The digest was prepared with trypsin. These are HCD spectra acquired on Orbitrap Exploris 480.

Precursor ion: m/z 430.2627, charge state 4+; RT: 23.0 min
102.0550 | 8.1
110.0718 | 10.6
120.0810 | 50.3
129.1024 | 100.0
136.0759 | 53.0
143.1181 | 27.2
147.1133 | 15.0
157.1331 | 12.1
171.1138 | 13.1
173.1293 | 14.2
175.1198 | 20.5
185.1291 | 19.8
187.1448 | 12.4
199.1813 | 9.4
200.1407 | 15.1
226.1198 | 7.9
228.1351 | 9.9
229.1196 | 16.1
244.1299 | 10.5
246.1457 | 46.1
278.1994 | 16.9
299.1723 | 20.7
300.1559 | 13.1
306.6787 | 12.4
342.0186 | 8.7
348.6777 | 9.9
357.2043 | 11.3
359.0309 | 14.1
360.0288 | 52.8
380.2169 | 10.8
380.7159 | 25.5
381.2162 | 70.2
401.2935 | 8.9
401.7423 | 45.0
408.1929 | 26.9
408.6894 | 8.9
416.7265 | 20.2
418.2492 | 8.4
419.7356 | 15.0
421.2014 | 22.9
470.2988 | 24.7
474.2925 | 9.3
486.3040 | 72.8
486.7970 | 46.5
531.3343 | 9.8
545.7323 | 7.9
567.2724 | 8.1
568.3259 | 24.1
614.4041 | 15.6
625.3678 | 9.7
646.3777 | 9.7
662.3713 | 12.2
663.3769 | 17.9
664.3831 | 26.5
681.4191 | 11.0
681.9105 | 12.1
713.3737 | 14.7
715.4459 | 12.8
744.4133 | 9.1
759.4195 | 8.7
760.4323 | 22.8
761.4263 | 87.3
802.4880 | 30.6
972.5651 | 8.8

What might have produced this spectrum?
LDKIIYGISTKPTIR
Match probability: 0.99

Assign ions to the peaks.
y4: 486.3040
Y immonium: 136.0759
y9 2+: 486.7970
y7 2+: 401.7423
y7: 802.4880
b4: 470.2988
y10 2+: 568.3259
y1: 175.1198
b2: 229.1196
y5: 614.4041
y6: 715.4459
y12 2+: 681.4191
y9: 972.5651

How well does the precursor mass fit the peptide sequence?
Calculated m/z 430.2607 implies an error of +4.6 ppm.

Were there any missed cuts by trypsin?
After K3; 1 in total.

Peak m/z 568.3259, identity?
Ion: y10 2+. m/z: 568.3259. Corresponds to the last 10 residues (YGISTKPTIR), charge 2+.

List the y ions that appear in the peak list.
y1, y4, y5, y6, y7, y9, y10 and y12.